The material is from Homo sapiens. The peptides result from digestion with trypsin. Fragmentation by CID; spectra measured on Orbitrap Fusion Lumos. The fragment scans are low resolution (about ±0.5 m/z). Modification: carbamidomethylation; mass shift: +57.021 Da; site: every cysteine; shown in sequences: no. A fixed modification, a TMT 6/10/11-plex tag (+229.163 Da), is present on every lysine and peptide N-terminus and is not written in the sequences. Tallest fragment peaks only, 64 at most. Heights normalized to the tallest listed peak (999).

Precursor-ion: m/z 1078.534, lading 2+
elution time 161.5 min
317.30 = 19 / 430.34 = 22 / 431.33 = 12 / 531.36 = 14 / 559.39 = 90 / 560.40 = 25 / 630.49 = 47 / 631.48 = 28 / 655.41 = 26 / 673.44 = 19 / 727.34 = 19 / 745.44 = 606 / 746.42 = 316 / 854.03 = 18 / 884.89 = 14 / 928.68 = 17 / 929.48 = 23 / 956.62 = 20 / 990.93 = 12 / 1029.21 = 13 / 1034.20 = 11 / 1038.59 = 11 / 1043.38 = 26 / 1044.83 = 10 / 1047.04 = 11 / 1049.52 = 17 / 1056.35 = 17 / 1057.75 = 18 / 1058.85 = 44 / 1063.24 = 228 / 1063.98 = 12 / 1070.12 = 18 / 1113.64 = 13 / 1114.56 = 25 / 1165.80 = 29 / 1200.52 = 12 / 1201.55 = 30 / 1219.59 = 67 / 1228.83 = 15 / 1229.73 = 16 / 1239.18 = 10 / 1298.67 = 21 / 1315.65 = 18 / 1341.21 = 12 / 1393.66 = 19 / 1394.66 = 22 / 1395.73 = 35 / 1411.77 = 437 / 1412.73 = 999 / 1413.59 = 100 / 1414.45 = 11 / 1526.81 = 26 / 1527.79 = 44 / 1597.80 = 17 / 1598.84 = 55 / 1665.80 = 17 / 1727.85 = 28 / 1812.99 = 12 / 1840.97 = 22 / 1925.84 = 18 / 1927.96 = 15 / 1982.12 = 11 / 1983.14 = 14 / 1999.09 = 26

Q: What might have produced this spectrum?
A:
- SLEADPNSGQSWYFLGR (99%)

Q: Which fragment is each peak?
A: [(430.34, "b2+"), (559.39, "b3+"), (560.40, "b3+ isotope"), (630.49, "b4+"), (655.41, "y5+"), (745.44, "b5+"), (746.42, "b5+ isotope"), (1298.67, "b11-NH3+"), (1315.65, "b11+"), (1394.66, "y12-NH3+"), (1411.77, "y12+"), (1526.81, "y13+")]